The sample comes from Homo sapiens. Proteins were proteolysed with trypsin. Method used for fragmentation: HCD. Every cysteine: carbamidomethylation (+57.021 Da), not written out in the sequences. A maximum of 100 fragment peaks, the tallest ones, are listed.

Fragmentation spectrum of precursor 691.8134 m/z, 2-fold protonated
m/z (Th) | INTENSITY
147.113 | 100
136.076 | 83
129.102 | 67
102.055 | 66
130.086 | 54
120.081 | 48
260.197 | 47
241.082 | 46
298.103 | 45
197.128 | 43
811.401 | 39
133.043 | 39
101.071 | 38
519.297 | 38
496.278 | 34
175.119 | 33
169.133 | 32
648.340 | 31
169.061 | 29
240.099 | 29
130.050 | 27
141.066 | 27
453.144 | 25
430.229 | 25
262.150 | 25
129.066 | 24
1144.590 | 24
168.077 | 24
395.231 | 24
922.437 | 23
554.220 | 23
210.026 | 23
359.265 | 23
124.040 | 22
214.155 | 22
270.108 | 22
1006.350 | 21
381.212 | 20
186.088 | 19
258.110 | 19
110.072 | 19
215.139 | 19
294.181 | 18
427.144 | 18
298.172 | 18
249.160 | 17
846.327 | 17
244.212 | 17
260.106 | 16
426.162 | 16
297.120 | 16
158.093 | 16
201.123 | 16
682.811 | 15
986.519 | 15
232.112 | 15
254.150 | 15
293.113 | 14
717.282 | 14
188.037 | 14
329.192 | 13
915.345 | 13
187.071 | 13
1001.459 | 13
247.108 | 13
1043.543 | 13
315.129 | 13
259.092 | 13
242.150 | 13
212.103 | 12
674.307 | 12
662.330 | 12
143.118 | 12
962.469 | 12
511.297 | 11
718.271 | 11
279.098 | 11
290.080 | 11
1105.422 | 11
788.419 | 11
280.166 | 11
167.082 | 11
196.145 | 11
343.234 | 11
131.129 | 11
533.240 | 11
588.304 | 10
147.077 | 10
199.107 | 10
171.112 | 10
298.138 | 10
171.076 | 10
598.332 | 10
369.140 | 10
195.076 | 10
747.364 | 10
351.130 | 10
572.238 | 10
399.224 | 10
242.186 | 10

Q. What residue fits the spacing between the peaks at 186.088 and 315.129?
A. It works out to 129.041, which fits glutamate (E) (residue mass 129.043).

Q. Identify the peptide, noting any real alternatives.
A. QGEEQYECVLK
Probability: 99%

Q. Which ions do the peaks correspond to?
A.
147.113	y1
136.076	imm. Y
129.102	y1-H2O
102.055	imm. E
130.086	y1-NH3
260.197	y2
298.103	b3-NH3
811.401	y6
133.043	imm. C(cam)
101.071	a1
519.297	y4
648.340	y5
169.061	b2-NH3
453.144	int YEC
168.077	b2-H2O
922.437	y7-NH3
554.220	b5-H2O
359.265	y3
1006.350	b8-H2O
186.088	b2
427.144	b4-NH3
846.327	b7-H2O
426.162	b4-H2O
297.120	b3-H2O
158.093	a2
682.811	p-H2O++
717.282	b6-H2O
315.129	b3
718.271	b6-NH3
1105.422	b9-H2O
572.238	b5
242.186	y2-H2O

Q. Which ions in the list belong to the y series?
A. y1, y2, y3, y4, y5 and y6.

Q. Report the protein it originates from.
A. 1-phosphatidylinositol 4,5-bisphosphate phosphodiesterase beta-2 (PLCB2, Q00722), residues 994 to 1004.

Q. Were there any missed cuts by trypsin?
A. None present.